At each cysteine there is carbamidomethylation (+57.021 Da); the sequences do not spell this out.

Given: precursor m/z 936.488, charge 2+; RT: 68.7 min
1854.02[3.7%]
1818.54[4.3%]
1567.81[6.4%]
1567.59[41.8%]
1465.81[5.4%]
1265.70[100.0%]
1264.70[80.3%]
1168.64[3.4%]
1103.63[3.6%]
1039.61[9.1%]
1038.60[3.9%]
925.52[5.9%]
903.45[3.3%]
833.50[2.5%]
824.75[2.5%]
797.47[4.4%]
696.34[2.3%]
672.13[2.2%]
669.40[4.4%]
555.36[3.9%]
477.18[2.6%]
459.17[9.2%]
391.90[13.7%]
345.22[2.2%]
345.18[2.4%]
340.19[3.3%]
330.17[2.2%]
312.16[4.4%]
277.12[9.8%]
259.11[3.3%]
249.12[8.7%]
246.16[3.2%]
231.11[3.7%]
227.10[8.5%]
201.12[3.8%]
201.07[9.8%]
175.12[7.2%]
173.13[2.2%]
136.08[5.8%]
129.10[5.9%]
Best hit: EFMSLPELQQNPLVAR
ID confidence: 0.99
PTMs: none
Matched intensity: 60%
Cleavages seen: 10 of 15
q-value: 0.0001
Peak identities: y1 (175.12) | y2 (246.16) | a2 (249.12) | b2-H2O (259.11) | b2 (277.12) | internal LPE (340.19) | y3 (345.22) | b4-H2O (477.18) | y5 (555.36) | y6 (669.40) | y7 (797.47) | y8 (925.52) | y9 (1038.60) | y11 (1264.70) | y11 iso1 (1265.70)

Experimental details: This one is from Schistosoma mansoni. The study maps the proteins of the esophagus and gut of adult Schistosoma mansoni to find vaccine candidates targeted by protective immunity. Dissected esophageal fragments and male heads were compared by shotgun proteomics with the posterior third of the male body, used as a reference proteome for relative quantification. Digestion enzyme: trypsin.